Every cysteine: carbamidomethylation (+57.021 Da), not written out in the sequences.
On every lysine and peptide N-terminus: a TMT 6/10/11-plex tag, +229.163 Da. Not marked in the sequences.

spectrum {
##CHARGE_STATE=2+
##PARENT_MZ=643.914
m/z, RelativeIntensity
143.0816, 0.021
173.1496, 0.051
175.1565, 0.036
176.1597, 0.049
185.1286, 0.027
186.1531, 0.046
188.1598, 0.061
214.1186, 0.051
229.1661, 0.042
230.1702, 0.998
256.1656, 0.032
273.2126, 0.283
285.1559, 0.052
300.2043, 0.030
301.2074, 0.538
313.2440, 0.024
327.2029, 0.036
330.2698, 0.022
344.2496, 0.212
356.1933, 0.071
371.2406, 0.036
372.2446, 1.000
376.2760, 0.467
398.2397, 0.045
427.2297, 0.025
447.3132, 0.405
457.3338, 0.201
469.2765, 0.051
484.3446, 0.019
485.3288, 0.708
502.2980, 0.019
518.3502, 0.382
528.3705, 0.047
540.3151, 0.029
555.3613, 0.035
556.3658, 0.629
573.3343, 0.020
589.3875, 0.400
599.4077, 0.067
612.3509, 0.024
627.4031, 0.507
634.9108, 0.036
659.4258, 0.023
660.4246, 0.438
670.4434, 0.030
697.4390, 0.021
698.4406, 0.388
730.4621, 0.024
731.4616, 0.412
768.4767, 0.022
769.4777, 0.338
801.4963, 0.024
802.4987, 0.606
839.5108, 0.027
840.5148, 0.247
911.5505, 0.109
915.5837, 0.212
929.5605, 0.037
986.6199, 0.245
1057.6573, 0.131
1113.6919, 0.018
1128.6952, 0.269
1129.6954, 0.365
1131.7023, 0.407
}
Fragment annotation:
int AA	143.0816
int AI	185.1286
int AAA	214.1186
intact tag	230.1702
int AIA	256.1656
a1	273.2126
int AAAA	285.1559
b1	301.2074
int AIAA	327.2029
a2	344.2496
b2	372.2446
y1	376.2760
y2	447.3132
a3	457.3338
b3	485.3288
y3	518.3502
a4	528.3705
b4	556.3658
y4	589.3875
a5	599.4077
b5	627.4031
prec-H2O++	634.9108
y5	660.4246
a6	670.4434
b6	698.4406
y6	731.4616
b7	769.4777
y7	802.4987
b8	840.5148
b9	911.5505
y8	915.5837
y9	986.6199
Putative peptide: AAIAAAAAAK (99%)
Modifications: only the fixed ones
Elemental formula: C52[13C]8H105N13[15N]2O15
Calculated mass: 1285.8124 Da
Share of listed intensity explained: 83%
Bond coverage: 9 of 9
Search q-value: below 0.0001
Precursor neutral mass: 1285.813 Da
Order not fixed by the main ion series: none

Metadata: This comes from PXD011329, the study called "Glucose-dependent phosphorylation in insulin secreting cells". The sample was prepared from Rattus norvegicus. Experimental condition: strain: INS-1E; material: cell lysate; medium: Krebs-Ringer bicarbonate HEPES buffer; multiplexed conditions: high glucose 16.7 mM and low glucose 2.5 mM at 5, 30 and 60 min. The protease used was trypsin. Run on LTQ Orbitrap Elite.